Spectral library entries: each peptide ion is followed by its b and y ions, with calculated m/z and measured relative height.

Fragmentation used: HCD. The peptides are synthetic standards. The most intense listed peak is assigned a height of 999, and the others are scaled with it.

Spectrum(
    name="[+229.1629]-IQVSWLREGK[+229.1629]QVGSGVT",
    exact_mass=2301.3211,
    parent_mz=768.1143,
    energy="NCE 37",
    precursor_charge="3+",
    ions=[(120.0655,161,"y1"),(219.1339,89,"y2"),(343.2543,999,"b1"),(471.3128,963,"b2"),(519.2773,54,"y6"),(556.8425,250,"b7²⁺"),(570.3813,446,"b3"),(621.3638,125,"b8²⁺"),(657.4133,678,"b4"),(673.8831,71,"y11²⁺"),(730.4252,107,"y12²⁺"),(823.4648,71,"y13²⁺"),(843.4926,482,"b5"),(866.9808,196,"y14²⁺"),(892.5328,196,"b11²⁺"),(916.5150,232,"y15²⁺"),(956.5767,196,"b6"),(980.5443,464,"y16²⁺"),(1014.0938,214,"b14²⁺"),(1042.6045,268,"b15²⁺"),(1061.6152,161,"y9"),(1190.6578,161,"y10")]
)

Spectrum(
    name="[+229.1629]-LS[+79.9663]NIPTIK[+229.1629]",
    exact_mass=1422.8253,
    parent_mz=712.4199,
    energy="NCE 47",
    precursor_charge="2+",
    ions=[(343.2543,549,"b1"),(376.2757,999,"y1"),(489.3598,330,"y2"),(510.2526,10,"b2"),(590.4075,150,"y3"),(624.2955,30,"b3"),(687.4603,809,"y4"),(737.3796,20,"b4"),(800.5443,40,"y5")]
)

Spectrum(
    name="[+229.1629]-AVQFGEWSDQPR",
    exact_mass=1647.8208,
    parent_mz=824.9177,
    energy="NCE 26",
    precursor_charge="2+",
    ions=[(175.1190,70,"y1"),(272.1717,130,"y2"),(301.2073,220,"b1"),(400.2303,939,"y3"),(400.2757,200,"b2"),(528.3343,230,"b3"),(602.2892,40,"y5"),(675.4027,120,"b4"),(732.4242,40,"b5"),(788.3686,210,"y6"),(861.4668,270,"b6"),(917.4112,30,"y7"),(974.4326,170,"y8"),(1047.5461,70,"b7"),(1121.5011,190,"y9"),(1134.5781,40,"b8"),(1249.6051,999,"b9"),(1348.6281,170,"y11"),(1377.6637,190,"b10"),(1474.7164,20,"b11")]
)

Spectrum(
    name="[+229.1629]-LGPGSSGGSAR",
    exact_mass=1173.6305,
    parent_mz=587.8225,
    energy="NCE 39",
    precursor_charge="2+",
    ions=[(175.1190,569,"y1"),(246.1561,60,"y2"),(333.1881,30,"y3"),(343.2543,729,"b1"),(388.1883,20,"y9²⁺"),(390.2096,40,"y4"),(400.2757,460,"b2"),(447.2310,90,"y5"),(497.3285,20,"b3"),(534.2631,100,"y6"),(554.3500,140,"b4"),(621.2951,50,"y7"),(641.3820,170,"b5"),(678.3165,90,"y8"),(728.4140,100,"b6"),(775.3693,400,"y9"),(785.4355,100,"b7"),(832.3907,999,"y10"),(842.4570,180,"b8"),(929.4890,200,"b9"),(1000.5261,190,"b10")]
)

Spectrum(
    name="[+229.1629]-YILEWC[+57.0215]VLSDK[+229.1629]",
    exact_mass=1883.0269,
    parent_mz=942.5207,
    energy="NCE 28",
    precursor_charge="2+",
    ions=[(376.2757,999,"y1"),(393.2336,340,"b1"),(491.3027,180,"y2"),(506.3176,430,"b2"),(578.3347,300,"y3"),(619.4017,340,"b3"),(691.4188,260,"y4"),(748.4443,539,"b4"),(790.4872,150,"y5"),(950.5178,310,"y6"),(1094.5542,80,"b6"),(1136.5972,290,"y7"),(1193.6227,120,"b7"),(1265.6398,170,"y8"),(1306.7067,100,"b8"),(1378.7238,140,"y9"),(1491.8079,80,"y10"),(1508.7656,160,"b10")]
)

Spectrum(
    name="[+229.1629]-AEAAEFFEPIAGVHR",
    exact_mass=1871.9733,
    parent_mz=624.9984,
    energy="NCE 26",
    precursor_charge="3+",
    ions=[(175.1190,70,"y1"),(270.1561,30,"y5²⁺"),(301.2073,10,"b1"),(312.1779,60,"y2"),(326.6981,20,"y6²⁺"),(375.2245,999,"y7²⁺"),(411.2463,20,"y3"),(430.2499,20,"b2"),(439.7458,40,"y8²⁺"),(468.2677,230,"y4"),(501.2870,60,"b3"),(513.2800,40,"y9²⁺"),(539.3049,330,"y5"),(572.3242,120,"b4"),(586.8142,20,"y10²⁺"),(652.3889,100,"y6"),(701.3668,619,"b5"),(749.4417,939,"y7"),(848.4351,539,"b6"),(878.4843,140,"y8"),(995.5035,110,"b7"),(1025.5527,50,"y9"),(1124.5461,190,"b8")]
)

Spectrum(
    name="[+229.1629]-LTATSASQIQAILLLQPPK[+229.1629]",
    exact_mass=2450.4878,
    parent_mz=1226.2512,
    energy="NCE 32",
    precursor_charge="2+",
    ions=[(343.2543,40,"b1"),(376.2757,200,"y1"),(444.3019,60,"b2"),(473.3285,80,"y2"),(515.3391,40,"b3"),(570.3813,999,"y3"),(616.3867,70,"b4"),(698.4398,90,"y4"),(703.4188,50,"b5"),(774.4559,70,"b6"),(811.5239,90,"y5"),(861.4879,40,"b7"),(924.6080,60,"y6"),(989.5465,90,"b8"),(1037.6920,60,"y7"),(1102.6306,100,"b9"),(1230.6891,80,"b10"),(1301.7262,70,"b11"),(1414.8103,70,"b12"),(1527.8944,50,"b13"),(1640.9784,50,"b14"),(1882.1211,30,"b16")]
)

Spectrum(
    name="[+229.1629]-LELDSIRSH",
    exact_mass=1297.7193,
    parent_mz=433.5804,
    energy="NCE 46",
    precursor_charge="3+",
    ions=[(156.0768,549,"y1"),(243.1088,210,"y2"),(256.6506,20,"y4²⁺"),(300.1666,10,"y5²⁺"),(343.2543,999,"b1"),(399.2099,120,"y3"),(472.2969,999,"b2"),(512.2939,80,"y4"),(585.3809,80,"b3"),(599.3260,150,"y5"),(700.4079,170,"b4"),(714.3529,80,"y6"),(787.4399,40,"b5")]
)

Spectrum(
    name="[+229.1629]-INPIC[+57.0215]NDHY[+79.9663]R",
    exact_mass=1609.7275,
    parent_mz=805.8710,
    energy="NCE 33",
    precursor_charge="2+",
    ions=[(175.1190,220,"y1"),(343.2543,579,"b1"),(418.1486,80,"y2"),(457.2972,679,"b2"),(554.3500,50,"b3"),(555.2075,999,"y3"),(577.7261,40,"y8²⁺"),(597.3004,70,"b8²⁺"),(634.7476,50,"y9²⁺"),(667.4340,120,"b4"),(670.2345,40,"y4"),(718.8152,80,"b9²⁺"),(784.2774,40,"y5"),(827.4647,40,"b5"),(941.5076,30,"b6"),(944.3080,60,"y6"),(1056.5345,360,"b7"),(1154.4448,190,"y8"),(1193.5935,20,"b8"),(1268.4878,120,"y9"),(1436.6232,30,"b9")]
)